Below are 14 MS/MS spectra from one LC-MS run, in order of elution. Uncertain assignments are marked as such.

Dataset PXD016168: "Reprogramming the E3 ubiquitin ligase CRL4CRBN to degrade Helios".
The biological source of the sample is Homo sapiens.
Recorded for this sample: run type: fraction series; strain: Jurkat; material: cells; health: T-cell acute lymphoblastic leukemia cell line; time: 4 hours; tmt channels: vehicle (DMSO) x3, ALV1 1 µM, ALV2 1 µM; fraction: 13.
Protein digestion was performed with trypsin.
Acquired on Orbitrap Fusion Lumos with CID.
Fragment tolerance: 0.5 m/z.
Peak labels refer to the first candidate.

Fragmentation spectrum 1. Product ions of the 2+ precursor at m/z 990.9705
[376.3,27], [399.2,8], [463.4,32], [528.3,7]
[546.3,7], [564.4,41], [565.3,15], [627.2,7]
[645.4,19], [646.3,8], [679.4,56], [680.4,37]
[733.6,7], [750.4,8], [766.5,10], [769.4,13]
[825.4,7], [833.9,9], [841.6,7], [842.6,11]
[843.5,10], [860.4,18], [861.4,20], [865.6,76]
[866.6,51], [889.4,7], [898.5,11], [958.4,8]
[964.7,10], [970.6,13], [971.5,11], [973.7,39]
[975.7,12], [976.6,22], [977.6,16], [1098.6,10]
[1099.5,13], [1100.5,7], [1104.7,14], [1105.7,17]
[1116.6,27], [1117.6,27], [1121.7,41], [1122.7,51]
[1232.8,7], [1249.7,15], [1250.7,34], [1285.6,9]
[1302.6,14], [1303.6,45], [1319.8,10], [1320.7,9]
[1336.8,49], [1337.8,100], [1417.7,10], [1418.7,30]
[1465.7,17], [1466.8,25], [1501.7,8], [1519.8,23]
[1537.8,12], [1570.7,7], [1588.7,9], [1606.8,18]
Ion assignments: y1 (376.3) | y2 (463.4) | y3-H2O (546.3) | y3 (564.4) | y3 M+1 (565.3) | b6-H2O (627.2) | b6 (645.4) | b6 M+1 (646.3) | y4 (679.4) | y10++ (733.6) | b8 (860.4) | y5 (865.6) | y5 M+1 (866.6) | b9-H2O (970.6) | y6-H2O (975.7) | y6-NH3 (976.6) | y6-NH3 M+1 (977.6) | b10-H2O (1098.6) | b10-NH3 (1099.5) | b10-NH3 M+1 (1100.5) | y7-NH3 (1104.7) | b10 (1116.6) | y7 (1121.7) | y8-NH3 (1232.8) | y8 (1249.7) | b11-NH3 (1285.6) | b11 (1302.6) | y9-NH3 (1319.8) | y9-NH3 M+1 (1320.7) | y9 (1336.8) | b12 (1417.7) | y10 (1465.7) | b13-NH3 (1501.7) | y11-NH3 (1519.8) | b14-NH3 (1588.7)
Proposed peptide: VSEEAESQQQWDTSK(tmt) [99%]
Bonds covered: 9 of 14; Protein's organism: Homo sapiens; Measured neutral mass: 1979.926 Da

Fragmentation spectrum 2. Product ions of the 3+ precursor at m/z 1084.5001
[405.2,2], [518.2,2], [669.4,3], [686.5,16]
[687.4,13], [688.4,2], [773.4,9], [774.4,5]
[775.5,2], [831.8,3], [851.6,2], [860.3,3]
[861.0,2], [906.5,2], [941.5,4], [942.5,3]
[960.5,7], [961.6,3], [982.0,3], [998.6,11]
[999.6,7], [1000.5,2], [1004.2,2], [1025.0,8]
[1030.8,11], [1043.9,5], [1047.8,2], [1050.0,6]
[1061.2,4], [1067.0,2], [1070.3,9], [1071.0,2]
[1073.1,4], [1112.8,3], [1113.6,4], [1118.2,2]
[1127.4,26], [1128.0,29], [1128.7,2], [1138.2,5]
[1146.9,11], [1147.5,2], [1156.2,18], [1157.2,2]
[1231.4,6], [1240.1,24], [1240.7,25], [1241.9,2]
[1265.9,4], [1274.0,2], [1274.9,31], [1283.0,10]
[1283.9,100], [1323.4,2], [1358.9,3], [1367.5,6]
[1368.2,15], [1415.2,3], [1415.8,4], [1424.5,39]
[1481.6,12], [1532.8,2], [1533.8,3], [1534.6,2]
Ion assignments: y4 (405.2) | y7 (686.5) | y8 (773.4) | y18-H2O++ (851.6) | y10 (941.5) | b7 (960.5) | b7 M+1 (961.6) | y11 (998.6) | y11 M+1 (999.6) | y21++ (1004.2) | y22++ (1047.8) | b19-H2O++ (1061.2) | b19++ (1070.3) | y12 (1113.6) | b20++ (1127.4) | y24++ (1146.9) | b21++ (1156.2) | b23++ (1240.1) | y27++ (1283.0) | b24++ (1283.9) | b27++ (1424.5) | b28++ (1481.6) | b13 (1532.8) | b13 M+1 (1533.8)
Proposed peptide: (tmt)-EQAEGSEPTSGTEGPEHSVN(deam)GPASPALNQGS [65%]
Measured neutral mass: 3250.478 Da

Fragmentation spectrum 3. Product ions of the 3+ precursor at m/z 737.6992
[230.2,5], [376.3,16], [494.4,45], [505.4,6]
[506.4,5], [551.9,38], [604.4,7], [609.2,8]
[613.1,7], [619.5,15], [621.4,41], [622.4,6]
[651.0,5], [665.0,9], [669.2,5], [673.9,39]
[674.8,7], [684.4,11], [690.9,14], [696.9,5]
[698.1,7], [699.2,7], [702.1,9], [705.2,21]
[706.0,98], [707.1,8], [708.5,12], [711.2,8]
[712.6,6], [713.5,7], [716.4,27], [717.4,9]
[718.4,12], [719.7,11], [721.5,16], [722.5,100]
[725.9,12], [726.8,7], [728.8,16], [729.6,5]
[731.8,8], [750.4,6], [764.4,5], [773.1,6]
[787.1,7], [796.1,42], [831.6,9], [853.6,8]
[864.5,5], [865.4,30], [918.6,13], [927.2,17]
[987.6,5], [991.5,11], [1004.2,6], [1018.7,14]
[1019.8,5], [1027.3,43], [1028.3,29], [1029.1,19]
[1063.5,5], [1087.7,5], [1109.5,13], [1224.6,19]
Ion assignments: y1 (376.3) | y6++ (494.4) | y2 (505.4) | b2 (506.4) | y7++ (551.9) | y3 (619.5) | b3 (621.4) | b3 M+1 (622.4) | y9-H2O++ (665.0) | y9++ (673.9) | b9++ (690.9) | y4 (718.4) | b4 (750.4) | y11-H2O++ (787.1) | y11++ (796.1) | y5 (831.6) | y12++ (853.6) | b5 (865.4) | y13++ (927.2) | y6 (987.6) | b7 (1109.5) | b8 (1224.6)
Proposed peptide: (tmt)-EFDEDS(fo)EDRLVNEK(tmt) [85%]
Bonds covered: 12 of 13; Protein's organism: Homo sapiens; Measured neutral mass: 2210.076 Da

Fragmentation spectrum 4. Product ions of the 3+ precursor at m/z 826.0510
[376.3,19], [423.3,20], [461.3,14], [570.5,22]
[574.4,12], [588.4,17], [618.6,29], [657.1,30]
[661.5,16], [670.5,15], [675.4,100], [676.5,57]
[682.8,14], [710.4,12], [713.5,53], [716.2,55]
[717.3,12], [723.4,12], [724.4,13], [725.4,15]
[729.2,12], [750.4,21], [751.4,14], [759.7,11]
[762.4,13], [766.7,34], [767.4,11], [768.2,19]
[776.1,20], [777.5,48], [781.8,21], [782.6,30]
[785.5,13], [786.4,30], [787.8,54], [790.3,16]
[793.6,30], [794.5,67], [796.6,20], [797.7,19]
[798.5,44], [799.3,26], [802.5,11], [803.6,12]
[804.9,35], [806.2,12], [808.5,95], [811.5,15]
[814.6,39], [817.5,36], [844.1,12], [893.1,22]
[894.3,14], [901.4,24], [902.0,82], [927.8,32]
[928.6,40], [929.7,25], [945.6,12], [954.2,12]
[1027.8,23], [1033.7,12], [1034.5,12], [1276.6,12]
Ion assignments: y3 (423.3) | b4 (588.4) | b11++ (657.1) | b5 (675.4) | b5 M+1 (676.5) | b13++ (729.2) | y6 (766.7) | precursor-H3PO4+++ (793.6) | y16++ (901.4) | b17++ (954.2) | b18++ (1027.8)
Proposed peptide: (tmt)-GTEASPPQNNSGSSS(ph)PVFTFR [35%]; alternatively (tmt)-GTEASPPQNNS(ph)GSSSPVFTFR [30%]; alternatively (tmt)-GTEASPPQNNSGSS(ph)SPVFTFR [5%]
Measured neutral mass: 2475.131 Da

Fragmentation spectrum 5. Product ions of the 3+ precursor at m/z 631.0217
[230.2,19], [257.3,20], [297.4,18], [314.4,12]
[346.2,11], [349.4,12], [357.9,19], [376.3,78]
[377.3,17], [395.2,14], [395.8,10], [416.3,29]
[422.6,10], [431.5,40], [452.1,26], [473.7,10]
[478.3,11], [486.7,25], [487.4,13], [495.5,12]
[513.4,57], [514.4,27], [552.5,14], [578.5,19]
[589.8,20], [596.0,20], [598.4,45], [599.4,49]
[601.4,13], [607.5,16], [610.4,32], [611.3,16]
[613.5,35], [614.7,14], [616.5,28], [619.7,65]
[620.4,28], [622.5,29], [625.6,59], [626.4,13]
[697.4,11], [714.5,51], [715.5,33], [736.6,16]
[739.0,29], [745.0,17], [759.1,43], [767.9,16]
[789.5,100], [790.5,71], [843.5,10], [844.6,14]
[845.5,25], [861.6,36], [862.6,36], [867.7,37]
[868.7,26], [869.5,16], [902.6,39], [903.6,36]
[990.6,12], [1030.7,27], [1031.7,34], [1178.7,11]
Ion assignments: y2++ or b3++ (257.3) | y3++ (314.4) | y4++ (357.9) | y1 (376.3) | y1 M+1 (377.3) | b2 (416.3) | y5++ (431.5) | b6++ (452.1) | y6++ (495.5) | y2 (513.4) | y3-NH3 (610.4) | y3-NH3 M+1 (611.3) | y4-NH3 (697.4) | y4 (714.5) | b5 (789.5) | y5-H2O (843.5) | y5 (861.6) | b6 (902.6) | b7 (1030.7)
Proposed peptide: (tmt)-GQ(deam)PIYIQFSNHK(tmt) [90%]
Bonds covered: 8 of 11; Protein's organism: Homo sapiens; Measured neutral mass: 1890.043 Da

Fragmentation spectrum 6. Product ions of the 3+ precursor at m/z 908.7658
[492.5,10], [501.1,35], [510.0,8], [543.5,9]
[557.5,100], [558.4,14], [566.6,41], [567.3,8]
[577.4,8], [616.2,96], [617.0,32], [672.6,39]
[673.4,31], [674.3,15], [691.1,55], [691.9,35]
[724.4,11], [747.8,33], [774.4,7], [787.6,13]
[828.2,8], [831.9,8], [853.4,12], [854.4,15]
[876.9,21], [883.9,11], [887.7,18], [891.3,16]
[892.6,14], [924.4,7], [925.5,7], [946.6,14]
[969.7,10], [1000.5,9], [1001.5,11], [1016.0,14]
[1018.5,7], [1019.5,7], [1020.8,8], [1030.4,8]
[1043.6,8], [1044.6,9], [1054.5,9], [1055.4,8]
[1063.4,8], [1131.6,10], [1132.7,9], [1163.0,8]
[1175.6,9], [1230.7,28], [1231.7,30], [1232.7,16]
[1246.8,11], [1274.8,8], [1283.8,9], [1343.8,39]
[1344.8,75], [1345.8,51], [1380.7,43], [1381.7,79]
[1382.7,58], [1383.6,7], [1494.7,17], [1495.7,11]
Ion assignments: b7++ (510.0) | y5 (577.4) | b10++ (672.6) | y12++ (691.1) | y6 (724.4) | y13++ (747.8) | y7 (853.4) | y8 (924.4) | b16++ or b7-H2O (1000.5) | b7-NH3 (1001.5) | b7 (1018.5) | b8 (1131.6) | b9 (1230.7) | b20++ (1246.8) | y11 (1283.8) | b10 (1343.8) | y12 (1380.7)
Proposed peptide: (tmt)-SEEVNETLVIPTEEAEM(ox)EESGR as its M+1 isotope [90%]
Bonds covered: 10 of 21; Protein's organism: Homo sapiens; Measured neutral mass: 2723.276 Da (M+1 peak)

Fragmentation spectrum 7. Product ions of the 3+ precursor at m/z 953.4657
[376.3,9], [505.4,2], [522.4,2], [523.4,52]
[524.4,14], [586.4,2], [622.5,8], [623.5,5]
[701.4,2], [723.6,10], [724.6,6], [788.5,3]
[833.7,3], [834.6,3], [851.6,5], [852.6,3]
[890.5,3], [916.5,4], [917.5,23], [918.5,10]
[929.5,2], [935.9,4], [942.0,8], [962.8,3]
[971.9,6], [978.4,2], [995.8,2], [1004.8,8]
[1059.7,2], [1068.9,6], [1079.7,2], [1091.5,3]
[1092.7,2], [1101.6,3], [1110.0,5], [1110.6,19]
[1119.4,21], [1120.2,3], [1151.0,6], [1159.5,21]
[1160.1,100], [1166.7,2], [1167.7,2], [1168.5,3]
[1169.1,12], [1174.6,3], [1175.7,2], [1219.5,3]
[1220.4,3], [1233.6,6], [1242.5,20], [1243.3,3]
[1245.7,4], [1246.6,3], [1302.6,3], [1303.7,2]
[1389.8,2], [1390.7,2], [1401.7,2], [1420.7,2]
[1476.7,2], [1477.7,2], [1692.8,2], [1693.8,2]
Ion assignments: y1 (376.3) | y2 (523.4) | y2 M+1 (524.4) | b3 (586.4) | y3 (622.5) | b4 (701.4) | y4 (723.6) | y4 M+1 (724.6) | b5 (788.5) | y5 (851.6) | y5 M+1 (852.6) | b15++ (890.5) | b6 (917.5) | b6 M+1 (918.5) | b17++ (1004.8) | y7 (1079.7) | b19++ (1119.4) | b20-H2O++ (1159.5) | y8 (1166.7) | y8 M+1 (1167.7) | b8 (1174.6) | b8 M+1 (1175.7) | b21++ (1242.5) | b9 (1245.7) | b9 M+1 (1246.6) | b10 (1302.6) | b10 M+1 (1303.7) | b11 (1389.8) | b11 M+1 (1390.7) | b12 (1476.7) | b12 M+1 (1477.7) | b14 (1692.8) | b14 M+1 (1693.8)
Proposed peptide: (tmt)-VEQN(deam)SEPC(cam)AGSSSESDLQTVFK(tmt) [90%]; alternatively (tmt)-VEQ(deam)NSEPC(cam)AGSSSESDLQTVFK(tmt) [5%]
Bonds covered: 16 of 21; Protein's organism: Homo sapiens; Measured neutral mass: 2857.375 Da

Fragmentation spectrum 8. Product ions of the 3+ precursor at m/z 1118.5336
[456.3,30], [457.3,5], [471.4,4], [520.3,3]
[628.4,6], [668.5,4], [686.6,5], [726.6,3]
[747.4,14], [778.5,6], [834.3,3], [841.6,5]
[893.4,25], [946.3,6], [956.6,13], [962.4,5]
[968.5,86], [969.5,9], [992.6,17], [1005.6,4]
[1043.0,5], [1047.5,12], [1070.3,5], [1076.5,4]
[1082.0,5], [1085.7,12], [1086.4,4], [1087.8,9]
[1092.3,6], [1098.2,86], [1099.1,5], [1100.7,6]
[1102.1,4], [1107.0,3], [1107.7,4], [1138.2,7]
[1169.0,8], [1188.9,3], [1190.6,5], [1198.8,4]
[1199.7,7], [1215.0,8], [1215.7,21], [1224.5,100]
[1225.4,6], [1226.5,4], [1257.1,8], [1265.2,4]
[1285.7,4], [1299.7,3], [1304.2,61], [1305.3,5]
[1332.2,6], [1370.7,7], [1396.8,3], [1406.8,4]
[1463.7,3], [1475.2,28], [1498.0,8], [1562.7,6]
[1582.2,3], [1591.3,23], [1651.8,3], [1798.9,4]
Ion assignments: b2 (471.4) | b5 (726.6) | b13++ (778.5) | b6 (841.6) | b7 (956.6) | y11 (1047.5) | b8 (1085.7) | y12-NH3 (1087.8) | y25++ (1199.7) | y26++ (1257.1) | b10 (1285.7) | b26++ (1396.8) | y29++ (1406.8) | y19 (1798.9)
Proposed peptide: (tmt)-LQAALDDEEAGGRPAM(ox)E(-h2o)PGNGSLDLGGDSAGR [15%]; alternatively (tmt)-LQAALDDEEAGGRPAM(ox)EPGNGSLD(-h2o)LGGDSAGR [10%]; alternatively (tmt)-LQAALDDEEAGGRPAM(ox)EPGNGS(-h2o)LDLGGDSAGR [5%]
Measured neutral mass: 3352.579 Da

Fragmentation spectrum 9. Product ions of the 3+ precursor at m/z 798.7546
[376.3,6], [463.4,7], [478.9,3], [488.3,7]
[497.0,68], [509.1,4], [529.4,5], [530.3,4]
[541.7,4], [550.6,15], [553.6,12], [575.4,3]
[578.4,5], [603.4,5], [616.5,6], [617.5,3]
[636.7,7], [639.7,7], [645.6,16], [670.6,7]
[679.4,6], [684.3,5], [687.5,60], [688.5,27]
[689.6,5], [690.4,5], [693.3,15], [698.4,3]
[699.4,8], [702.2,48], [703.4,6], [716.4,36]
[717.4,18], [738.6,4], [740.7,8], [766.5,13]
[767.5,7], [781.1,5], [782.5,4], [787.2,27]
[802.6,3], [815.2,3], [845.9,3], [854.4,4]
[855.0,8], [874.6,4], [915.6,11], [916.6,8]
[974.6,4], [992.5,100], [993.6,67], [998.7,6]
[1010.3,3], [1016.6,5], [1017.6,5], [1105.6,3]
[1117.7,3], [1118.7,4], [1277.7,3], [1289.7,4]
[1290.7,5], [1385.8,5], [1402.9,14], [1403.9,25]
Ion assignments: y1 (376.3) | y2 (463.4) | y7++ (497.0) | b3 (529.4) | b9-H2O++ (550.6) | y8++ (553.6) | y3 (578.4) | b4 (616.5) | b4 M+1 (617.5) | b11++ (645.6) | y4 (679.4) | b5 (687.5) | b5 M+1 (688.5) | b12++ (702.2) | y5 (766.5) | y5 M+1 (767.5) | y14++ (854.4) | b7 (915.6) | y7-H2O (974.6) | y7 (992.5) | y7 M+1 (993.6) | b8-H2O (998.7) | b8 (1016.6) | y8 (1105.6) | b9 (1117.7) | y10 (1277.7) | b11 (1289.7) | b12-NH3 (1385.8) | b12 (1402.9)
Proposed peptide: (tmt)-VSLSAPMTTN(deam)GLPESTDSK(tmt) [95%]
Bonds covered: 13 of 18; Protein's organism: Homo sapiens; Measured neutral mass: 2393.242 Da

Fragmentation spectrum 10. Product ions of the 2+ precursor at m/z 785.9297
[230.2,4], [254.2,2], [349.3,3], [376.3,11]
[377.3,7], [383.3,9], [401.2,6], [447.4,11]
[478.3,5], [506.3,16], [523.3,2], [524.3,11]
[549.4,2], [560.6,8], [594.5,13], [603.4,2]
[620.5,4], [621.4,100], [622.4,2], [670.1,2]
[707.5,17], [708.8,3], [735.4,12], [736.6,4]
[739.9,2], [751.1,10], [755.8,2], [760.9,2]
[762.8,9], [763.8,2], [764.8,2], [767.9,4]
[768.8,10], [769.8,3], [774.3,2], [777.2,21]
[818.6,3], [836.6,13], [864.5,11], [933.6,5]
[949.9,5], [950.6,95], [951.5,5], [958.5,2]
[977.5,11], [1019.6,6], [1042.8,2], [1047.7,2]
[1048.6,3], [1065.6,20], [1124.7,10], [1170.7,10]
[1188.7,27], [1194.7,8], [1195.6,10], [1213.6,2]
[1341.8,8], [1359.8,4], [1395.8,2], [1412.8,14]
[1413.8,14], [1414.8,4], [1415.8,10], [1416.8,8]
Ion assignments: a1 (349.3) | y1 (376.3) | b1 (377.3) | y2 (447.4) | a2 (478.3) | b2 (506.3) | y7-H2O++ (524.3) | y3 (594.5) | b3-NH3 (603.4) | b3 (620.5) | y4 (707.5) | b4 (735.4) | b4 M+1 (736.6) | precursor-H2O++ (777.2) | y5-H2O (818.6) | y5 (836.6) | b5 (864.5) | y6-H2O (933.6) | b6 (977.5) | y7-H2O (1047.7) | y7-NH3 (1048.6) | y7 (1065.6) | b7 (1124.7) | y8 (1194.7) | b8 (1195.6)
Proposed peptide: (tmt)-FENN(deam)ELFAK(tmt) [55%]; alternatively (tmt)-FEN(deam)NELFAK(tmt) [45%]
Protein's organism: Homo sapiens; Measured neutral mass: 1569.845 Da

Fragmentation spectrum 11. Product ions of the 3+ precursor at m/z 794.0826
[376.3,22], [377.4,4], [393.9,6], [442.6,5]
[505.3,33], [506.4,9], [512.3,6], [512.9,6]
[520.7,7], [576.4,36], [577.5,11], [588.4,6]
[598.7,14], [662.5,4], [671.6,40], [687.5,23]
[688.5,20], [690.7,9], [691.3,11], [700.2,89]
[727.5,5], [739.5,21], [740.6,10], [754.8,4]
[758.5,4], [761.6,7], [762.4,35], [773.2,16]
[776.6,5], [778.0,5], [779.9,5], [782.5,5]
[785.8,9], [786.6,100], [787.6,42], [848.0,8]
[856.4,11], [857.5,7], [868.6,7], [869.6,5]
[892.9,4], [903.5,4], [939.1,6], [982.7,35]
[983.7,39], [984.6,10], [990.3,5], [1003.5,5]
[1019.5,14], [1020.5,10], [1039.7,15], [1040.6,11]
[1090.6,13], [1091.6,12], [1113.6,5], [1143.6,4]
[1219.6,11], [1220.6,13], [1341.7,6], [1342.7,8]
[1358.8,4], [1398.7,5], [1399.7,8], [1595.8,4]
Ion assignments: y1 (376.3) | y1 M+1 (377.4) | y2 (505.3) | y2 M+1 (506.4) | b8++ (520.7) | y3 (576.4) | y3 M+1 (577.5) | b3 (588.4) | y9-H2O++ (662.5) | y9++ (671.6) | b4 (687.5) | b11-H2O++ or y10-H2O++ (690.7) | y10++ (700.2) | y4 (739.5) | y4 M+1 (740.6) | b5 (786.6) | b5 M+1 (787.6) | y5 (868.6) | b7 (982.7) | y6 (983.7) | y6 M+1 (984.6) | b8 (1039.7) | b8 M+1 (1040.6) | y7 (1143.6) | y9 (1341.7) | y10 (1398.7)
Proposed peptide: (tmt)-QVMVVPVGPTC(cam)DEYAQ(deam)K(tmt) [99%]
Bonds covered: 12 of 16; Protein's organism: Homo sapiens; Measured neutral mass: 2379.226 Da

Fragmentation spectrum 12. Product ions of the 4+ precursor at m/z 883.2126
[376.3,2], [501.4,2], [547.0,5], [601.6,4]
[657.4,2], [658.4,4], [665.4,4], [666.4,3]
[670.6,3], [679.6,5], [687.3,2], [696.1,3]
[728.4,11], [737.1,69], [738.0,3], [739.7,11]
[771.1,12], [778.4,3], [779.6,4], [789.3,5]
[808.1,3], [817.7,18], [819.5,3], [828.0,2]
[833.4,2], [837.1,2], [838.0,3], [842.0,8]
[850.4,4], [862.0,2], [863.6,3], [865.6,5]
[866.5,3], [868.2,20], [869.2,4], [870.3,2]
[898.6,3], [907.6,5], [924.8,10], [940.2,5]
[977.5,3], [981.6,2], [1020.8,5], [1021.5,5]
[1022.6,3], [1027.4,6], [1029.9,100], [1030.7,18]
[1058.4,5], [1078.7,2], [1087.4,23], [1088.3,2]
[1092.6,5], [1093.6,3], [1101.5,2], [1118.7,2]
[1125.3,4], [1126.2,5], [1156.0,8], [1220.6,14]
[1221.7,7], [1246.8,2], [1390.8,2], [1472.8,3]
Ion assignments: y1 (376.3) | y3 (601.6) | b3 (665.4) | b10++ (737.1) | y11++ (739.7) | y19+++ (771.1) | b4 (778.4) | y13++ (817.7) | b12++ (842.0) | y14++ (868.2) | b13++ (898.6) | b5 (907.6) | y15++ (924.8) | b6 (1021.5) | b6 M+1 (1022.6) | y17++ (1029.9) | y18++ (1087.4) | b7 (1092.6) | b7 M+1 (1093.6) | y19++ (1156.0) | b8 (1220.6) | b8 M+1 (1221.7) | y10 (1390.8) | b10 (1472.8)
Proposed peptide: (tmt)-QFC(cam)LQ(deam)NAQHDPLLTGVSSSTNPFRPQK(tmt) [40%]; alternatively (tmt)-Q(deam)FC(cam)LQNAQHDPLLTGVSSSTNPFRPQK(tmt) [30%]; alternatively (tmt)-QFC(cam)LQN(deam)AQHDPLLTGVSSSTNPFRPQK(tmt) [25%]
Measured neutral mass: 3528.821 Da

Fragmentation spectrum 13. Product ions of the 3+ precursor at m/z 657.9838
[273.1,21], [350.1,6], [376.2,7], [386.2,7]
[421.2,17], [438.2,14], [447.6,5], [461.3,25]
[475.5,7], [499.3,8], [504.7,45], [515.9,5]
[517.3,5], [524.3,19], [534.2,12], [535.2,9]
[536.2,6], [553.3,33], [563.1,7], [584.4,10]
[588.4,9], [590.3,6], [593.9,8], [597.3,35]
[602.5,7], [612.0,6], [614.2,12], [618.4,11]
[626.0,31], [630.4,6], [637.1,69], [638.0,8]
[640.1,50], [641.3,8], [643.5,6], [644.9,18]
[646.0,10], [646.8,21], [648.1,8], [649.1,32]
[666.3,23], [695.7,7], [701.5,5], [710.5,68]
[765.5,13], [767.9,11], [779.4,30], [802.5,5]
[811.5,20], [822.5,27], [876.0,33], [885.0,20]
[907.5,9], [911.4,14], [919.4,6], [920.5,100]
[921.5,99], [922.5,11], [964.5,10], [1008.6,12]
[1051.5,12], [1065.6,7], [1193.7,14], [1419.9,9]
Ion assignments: y4-NH3 (421.2) | y4 (438.2) | b6++ (461.3) | a2 (475.5) | y10-H2O++ (517.3) | b8-H2O++ (524.3) | y5 (553.3) | b9-H2O++ (588.4) | b9++ (597.3) | b3 (618.4) | b10-H2O++ (644.9) | y6 (666.3) | b11-H2O++ (701.5) | b11++ (710.5) | b4 (765.5) | b12++ (767.9) | y7 (779.4) | b13-H2O++ (802.5) | b13++ (811.5) | b5 (822.5) | b14-H2O++ (876.0) | b14++ (885.0) | y8 (907.5) | b15-H2O++ (911.4) | b15++ (920.5) | y9 (964.5) | b7 (1008.6) | y10 (1051.5) | b8 (1065.6) | b9 (1193.7) | b11 (1419.9)
Proposed peptide: (tmt)-LC(cam)DFGVSGQLIDSM(ox)AN [99%]
Bonds covered: 13 of 15; Measured neutral mass: 1970.930 Da; Cleavage: one end was not made by the enzyme

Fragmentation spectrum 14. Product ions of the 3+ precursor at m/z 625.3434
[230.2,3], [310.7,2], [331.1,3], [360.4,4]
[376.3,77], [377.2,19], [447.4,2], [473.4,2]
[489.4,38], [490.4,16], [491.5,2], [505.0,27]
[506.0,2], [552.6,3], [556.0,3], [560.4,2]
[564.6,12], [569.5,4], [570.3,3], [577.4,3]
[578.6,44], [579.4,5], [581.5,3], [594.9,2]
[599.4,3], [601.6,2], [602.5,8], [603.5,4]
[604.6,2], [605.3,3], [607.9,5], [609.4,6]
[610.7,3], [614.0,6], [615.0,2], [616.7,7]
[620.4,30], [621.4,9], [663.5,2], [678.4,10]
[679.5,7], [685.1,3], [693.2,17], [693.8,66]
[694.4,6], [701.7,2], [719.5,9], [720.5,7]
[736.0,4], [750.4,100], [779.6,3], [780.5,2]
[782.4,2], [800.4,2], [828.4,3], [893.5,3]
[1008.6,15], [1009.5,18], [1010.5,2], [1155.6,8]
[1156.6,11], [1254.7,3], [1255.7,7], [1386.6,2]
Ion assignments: y3++ (310.7) | y4++ (360.4) | y1 (376.3) | y1 M+1 (377.2) | b6++ (447.4) | y2 (489.4) | y2 M+1 (490.4) | b7++ (505.0) | b8++ (578.6) | y3-H2O (602.5) | y3 (620.4) | y3 M+1 (621.4) | b4 (678.4) | b10++ (693.8) | y4 (719.5) | b5 (779.6) | b6 (893.5) | b7 (1008.6) | b8 (1155.6) | b9 (1254.7)
Proposed peptide: (tmt)-YGEVTNDFVMLK(tmt) [99%]
Bonds covered: 8 of 11; Protein's organism: Homo sapiens; Measured neutral mass: 1873.008 Da; Cleavage: one end was not made by the enzyme